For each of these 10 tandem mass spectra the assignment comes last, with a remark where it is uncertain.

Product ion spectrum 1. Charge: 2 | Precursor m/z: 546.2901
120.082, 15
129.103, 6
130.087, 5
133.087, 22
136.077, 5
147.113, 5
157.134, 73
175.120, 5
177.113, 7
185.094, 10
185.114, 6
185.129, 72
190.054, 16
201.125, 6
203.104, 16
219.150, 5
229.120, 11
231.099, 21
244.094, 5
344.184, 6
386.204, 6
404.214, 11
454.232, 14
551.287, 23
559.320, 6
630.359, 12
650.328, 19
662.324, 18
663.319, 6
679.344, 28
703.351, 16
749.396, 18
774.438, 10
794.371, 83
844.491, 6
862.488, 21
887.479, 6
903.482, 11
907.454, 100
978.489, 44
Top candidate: LALDQFQEK
How sure: 99%
Protein: Ubiquitin-like modifier-activating enzyme 6 (UBA6, A0AVT1) | Measured neutral mass: 1090.566 Da
Assignments:
m/z 120.082: F immonium
m/z 129.103: y1-18
m/z 130.087: y1-17
m/z 147.113: y1
m/z 157.134: a2
m/z 185.129: b2
m/z 201.125: internal LD-28
m/z 229.120: internal LD
m/z 244.094: internal DQ
m/z 386.204: y3-18
m/z 404.214: y3
m/z 454.232: y7(2+)
m/z 551.287: y4
m/z 662.324: y5-17
m/z 679.344: y5
m/z 794.371: y6
m/z 907.454: y7
m/z 978.489: y8

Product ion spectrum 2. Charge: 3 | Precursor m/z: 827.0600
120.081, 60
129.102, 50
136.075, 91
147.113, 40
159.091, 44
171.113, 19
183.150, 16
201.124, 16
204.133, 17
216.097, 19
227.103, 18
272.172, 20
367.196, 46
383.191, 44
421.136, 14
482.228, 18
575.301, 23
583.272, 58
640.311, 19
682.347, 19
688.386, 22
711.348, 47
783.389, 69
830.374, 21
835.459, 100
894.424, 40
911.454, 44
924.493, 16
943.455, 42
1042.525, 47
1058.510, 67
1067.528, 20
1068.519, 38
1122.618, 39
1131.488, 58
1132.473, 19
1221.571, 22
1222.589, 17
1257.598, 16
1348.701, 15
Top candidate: KEPC(+57.02)VESLVSQ(+0.98)YFQTVTDYGK
How sure: 50%
Alternatives: KEPC(+57.02)VESLVSQYFQTVTDYGK selected as M+1, probability 45%
The 1 Da shift has two readings: isotope or deamidation.
Protein: Apolipoprotein A-II (APOA2, P02652) | Measured neutral mass: 2478.158 Da
Assignments under the best match:
m/z 120.081: F immonium
m/z 129.102: y1-18
m/z 136.075: Y immonium
m/z 147.113: y1
m/z 201.124: internal SL
m/z 204.133: y2
m/z 227.103: internal EP
m/z 367.196: y3
m/z 383.191: y7-18(2+)
m/z 482.228: y4
m/z 583.272: y5
m/z 682.347: y6
m/z 711.348: b12(2+)
m/z 783.389: y7
m/z 830.374: b7
m/z 894.424: y8-17
m/z 911.454: y8
m/z 943.455: b8
m/z 1042.525: b9
m/z 1058.510: y9
m/z 1221.571: y10

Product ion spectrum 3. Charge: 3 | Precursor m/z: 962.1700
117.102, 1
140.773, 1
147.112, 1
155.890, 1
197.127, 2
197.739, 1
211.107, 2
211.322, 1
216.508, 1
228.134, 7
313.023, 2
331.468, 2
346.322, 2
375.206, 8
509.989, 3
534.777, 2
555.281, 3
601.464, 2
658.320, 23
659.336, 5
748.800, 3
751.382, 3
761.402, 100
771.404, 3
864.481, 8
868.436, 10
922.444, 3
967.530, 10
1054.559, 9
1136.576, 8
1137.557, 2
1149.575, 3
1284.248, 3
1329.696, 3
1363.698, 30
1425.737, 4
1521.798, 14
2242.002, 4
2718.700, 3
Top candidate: VQPFTHSAPTTPVPPTTASPVIPGEPMK
How sure: 90%
Protein: Circadian-associated transcriptional repressor (CIART, Q8N365) | Measured neutral mass: 2883.488 Da
Assignments:
m/z 147.112: y1
m/z 197.127: internal PV
m/z 211.107: b2-17
m/z 228.134: b2
m/z 375.206: y3
m/z 658.320: y6
m/z 761.402: y15(2+)
m/z 771.404: y7
m/z 868.436: b8
m/z 967.530: y9
m/z 1054.559: y10
m/z 1149.575: b11-18
m/z 1363.698: b13
m/z 1521.798: y15

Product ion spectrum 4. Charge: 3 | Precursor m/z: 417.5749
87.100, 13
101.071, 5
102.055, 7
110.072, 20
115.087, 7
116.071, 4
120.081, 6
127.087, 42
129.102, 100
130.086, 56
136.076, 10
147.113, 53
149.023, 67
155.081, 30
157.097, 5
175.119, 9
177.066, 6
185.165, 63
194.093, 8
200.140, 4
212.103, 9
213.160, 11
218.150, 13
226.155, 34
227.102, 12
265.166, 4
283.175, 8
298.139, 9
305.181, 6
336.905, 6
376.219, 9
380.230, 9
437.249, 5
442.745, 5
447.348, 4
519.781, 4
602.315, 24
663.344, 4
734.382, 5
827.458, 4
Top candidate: IVGPGPKPEASAK
How sure: 99%
Protein: IST1 homolog (IST1, P53990) | Measured neutral mass: 1249.703 Da
Assignments:
m/z 102.055: E immonium
m/z 129.102: y1-18
m/z 130.086: y1-17
m/z 147.113: y1
m/z 185.165: a2
m/z 200.140: y2-18
m/z 212.103: internal GPG
m/z 213.160: b2
m/z 218.150: y2
m/z 283.175: internal GPK
m/z 298.139: internal PEA
m/z 305.181: y3
m/z 376.219: y4
m/z 380.230: internal PGPK
m/z 442.745: y9(2+)
m/z 519.781: y11(2+)
m/z 602.315: y6
m/z 827.458: y8

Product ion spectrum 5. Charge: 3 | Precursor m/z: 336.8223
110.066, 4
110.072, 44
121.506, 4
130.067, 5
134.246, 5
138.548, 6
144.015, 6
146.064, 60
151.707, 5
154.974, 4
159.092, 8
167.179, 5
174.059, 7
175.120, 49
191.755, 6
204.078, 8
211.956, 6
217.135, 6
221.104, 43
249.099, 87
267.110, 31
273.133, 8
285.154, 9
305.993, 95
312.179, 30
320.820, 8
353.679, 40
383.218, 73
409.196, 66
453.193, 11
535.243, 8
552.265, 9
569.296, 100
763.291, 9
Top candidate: (+42.01)-MEHWAHR
How sure: 99%
Protein: TIMELESS-interacting protein (TIPIN, Q9BVW5) | Measured neutral mass: 1007.445 Da
Assignments:
m/z 110.072: H immonium
m/z 146.064: a1
m/z 159.092: W immonium
m/z 174.059: b1
m/z 175.120: y1
m/z 249.099: internal EH-18
m/z 267.110: internal EH
m/z 285.154: y4(2+)
m/z 312.179: y2
m/z 353.679: y5(2+)
m/z 383.218: y3
m/z 409.196: y6-18(2+)
m/z 453.193: internal EHW
m/z 552.265: y4-17
m/z 569.296: y4

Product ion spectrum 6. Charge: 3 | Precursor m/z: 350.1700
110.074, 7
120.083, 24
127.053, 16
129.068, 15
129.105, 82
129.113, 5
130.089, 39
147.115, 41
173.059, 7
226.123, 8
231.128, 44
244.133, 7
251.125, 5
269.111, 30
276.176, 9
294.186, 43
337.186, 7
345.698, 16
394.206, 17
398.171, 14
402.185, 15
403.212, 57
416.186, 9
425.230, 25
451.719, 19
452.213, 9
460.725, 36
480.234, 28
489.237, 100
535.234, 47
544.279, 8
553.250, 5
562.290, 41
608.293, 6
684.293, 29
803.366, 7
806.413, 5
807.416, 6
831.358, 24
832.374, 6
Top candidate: AGDDKHMFK
How sure: 99%
Protein: Repressor of RNA polymerase III transcription MAF1 homolog (MAF1, Q9H063) | Measured neutral mass: 1047.488 Da
Assignments:
m/z 110.074: H immonium
m/z 120.083: F immonium
m/z 129.068: b2
m/z 129.105: y1-18
m/z 130.089: y1-17
m/z 147.115: y1
m/z 173.059: internal GD
m/z 244.133: internal DK
m/z 269.111: internal HM
m/z 276.176: y2-18
m/z 294.186: y2
m/z 337.186: y5-17(2+)
m/z 345.698: y5(2+)
m/z 394.206: y6-18(2+)
m/z 403.212: y6(2+)
m/z 416.186: internal GDDK
m/z 425.230: y3
m/z 451.719: y7-18(2+)
m/z 452.213: y7-17(2+)
m/z 460.725: y7(2+)
m/z 480.234: y8-18(2+)
m/z 489.237: y8(2+)
m/z 544.279: y4-18
m/z 562.290: y4

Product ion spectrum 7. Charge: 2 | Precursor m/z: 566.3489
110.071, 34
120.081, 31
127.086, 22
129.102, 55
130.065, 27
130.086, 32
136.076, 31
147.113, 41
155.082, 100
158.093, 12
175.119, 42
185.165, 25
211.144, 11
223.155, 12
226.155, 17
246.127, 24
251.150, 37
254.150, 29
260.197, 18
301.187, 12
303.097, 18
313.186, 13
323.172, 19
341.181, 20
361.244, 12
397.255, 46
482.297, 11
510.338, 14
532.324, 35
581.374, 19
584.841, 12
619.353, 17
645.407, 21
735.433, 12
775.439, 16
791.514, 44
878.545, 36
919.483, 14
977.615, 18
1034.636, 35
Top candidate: PGVSPLALHIK
How sure: 99%
Protein: Inactive phospholipase C-like protein 1 (PLCL1, Q15111) | Measured neutral mass: 1130.683 Da
Assignments:
m/z 110.071: H immonium
m/z 127.086: a2
m/z 129.102: y1-18
m/z 130.086: y1-17
m/z 147.113: y1
m/z 155.082: b2
m/z 211.144: internal PL
m/z 223.155: internal LH-28
m/z 226.155: a3
m/z 251.150: internal LH
m/z 254.150: b3
m/z 260.197: y2
m/z 313.186: a4
m/z 323.172: b4-18
m/z 341.181: b4
m/z 397.255: y3
m/z 510.338: y4
m/z 532.324: internal PLALH
m/z 581.374: y5
m/z 645.407: internal PLALHI
m/z 735.433: b8
m/z 791.514: y7
m/z 878.545: y8
m/z 977.615: y9
m/z 1034.636: y10

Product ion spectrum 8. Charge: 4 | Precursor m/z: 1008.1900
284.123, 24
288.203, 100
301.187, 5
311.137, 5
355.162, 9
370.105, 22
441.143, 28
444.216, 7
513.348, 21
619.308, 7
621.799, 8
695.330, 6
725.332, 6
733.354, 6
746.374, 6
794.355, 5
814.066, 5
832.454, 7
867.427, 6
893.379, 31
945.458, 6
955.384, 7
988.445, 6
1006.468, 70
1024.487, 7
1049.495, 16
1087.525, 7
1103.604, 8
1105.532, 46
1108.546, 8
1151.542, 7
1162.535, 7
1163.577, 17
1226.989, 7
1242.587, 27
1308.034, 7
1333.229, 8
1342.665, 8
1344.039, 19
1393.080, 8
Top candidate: EC(+57.02)DDKGDGSC(+57.02)DVRYWPQEAGEYAVHVLC(+57.02)NSEDIR
How sure: 60%
Alternatives: another sequence or form, probability 40%
Measured neutral mass: 4028.731 Da
Assignments:
m/z 288.203: y2
m/z 355.162: internal PQE
m/z 619.308: y5
m/z 621.799: y10(2+)
m/z 733.354: y6
m/z 893.379: y7
m/z 988.445: y8-18
m/z 1006.468: y8
m/z 1087.525: y9-18
m/z 1105.532: y9
m/z 1242.587: y10

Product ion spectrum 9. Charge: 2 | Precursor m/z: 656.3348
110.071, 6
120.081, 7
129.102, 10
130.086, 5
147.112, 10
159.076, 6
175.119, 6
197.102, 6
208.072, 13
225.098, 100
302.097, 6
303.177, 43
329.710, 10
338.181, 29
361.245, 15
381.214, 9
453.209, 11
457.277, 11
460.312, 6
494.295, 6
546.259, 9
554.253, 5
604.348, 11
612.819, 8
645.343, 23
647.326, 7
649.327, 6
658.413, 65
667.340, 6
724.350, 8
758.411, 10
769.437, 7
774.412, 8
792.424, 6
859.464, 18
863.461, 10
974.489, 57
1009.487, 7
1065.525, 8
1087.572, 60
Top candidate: SHIDTLVQDQR
How sure: 99%
Protein: Zinc finger protein 211 (ZNF211, Q13398) | Measured neutral mass: 1310.655 Da
Assignments:
m/z 110.071: H immonium
m/z 175.119: y1
m/z 197.102: a2
m/z 225.098: b2
m/z 303.177: y2
m/z 338.181: b3
m/z 453.209: b4
m/z 546.259: y4
m/z 554.253: b5
m/z 612.819: y10(2+)
m/z 647.326: p-18(2+)
m/z 649.327: b6-18
m/z 667.340: b6
m/z 758.411: y6
m/z 859.464: y7
m/z 974.489: y8
m/z 1009.487: b9
m/z 1087.572: y9

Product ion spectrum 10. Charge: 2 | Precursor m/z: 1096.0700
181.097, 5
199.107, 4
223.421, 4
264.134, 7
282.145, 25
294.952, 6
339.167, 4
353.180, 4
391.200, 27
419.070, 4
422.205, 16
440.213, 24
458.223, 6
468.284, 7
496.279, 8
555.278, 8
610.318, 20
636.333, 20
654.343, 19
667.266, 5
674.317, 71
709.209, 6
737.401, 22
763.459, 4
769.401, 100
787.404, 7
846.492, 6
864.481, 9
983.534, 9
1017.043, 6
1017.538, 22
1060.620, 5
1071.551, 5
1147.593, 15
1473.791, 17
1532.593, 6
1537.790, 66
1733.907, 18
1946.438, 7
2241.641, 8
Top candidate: SAPTTPVPPTTASPVIPGEPM(+15.99)K
How sure: 90%
Protein: Circadian-associated transcriptional repressor (CIART, Q8N365) | Measured neutral mass: 2190.125 Da
Assignments:
m/z 181.097: internal PT-18
m/z 199.107: internal PT
m/z 339.167: b4-18
m/z 391.200: y3
m/z 440.213: b5-18
m/z 458.223: b5
m/z 496.279: internal PTTPV
m/z 555.278: b6
m/z 610.318: y6-64
m/z 636.333: b7-18
m/z 654.343: b7
m/z 674.317: y6
m/z 737.401: y15-64(2+)
m/z 769.401: y15(2+)
m/z 787.404: y7
m/z 983.534: y9
m/z 1017.043: y20(2+)
m/z 1473.791: y15-64
m/z 1537.790: y15
m/z 1733.907: y17

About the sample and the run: Species of origin: Homo sapiens. Spectra were acquired by HCD fragmentation.